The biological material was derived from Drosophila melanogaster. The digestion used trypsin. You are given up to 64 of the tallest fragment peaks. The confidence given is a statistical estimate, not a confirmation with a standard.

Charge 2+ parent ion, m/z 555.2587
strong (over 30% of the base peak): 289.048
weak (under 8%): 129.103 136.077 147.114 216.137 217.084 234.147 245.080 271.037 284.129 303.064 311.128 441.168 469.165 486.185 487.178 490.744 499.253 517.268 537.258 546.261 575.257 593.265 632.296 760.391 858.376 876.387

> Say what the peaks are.
y1 (147.114) | y2 (234.147) | y5 (517.268) | y6 (632.296) | y7 (760.391) | y9²⁺ (490.744) | b5 (593.265) | b8 (876.387) | y1-H2O (129.103) | y2-H2O (216.137) | y5-H2O (499.253) | b5-H2O (575.257) | b8-H2O (858.376) | precursor-H2O²⁺ (546.261) | int DPA (284.129) | imm Y (136.077)

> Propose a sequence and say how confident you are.
EGYKDPADSK - very strong, 99%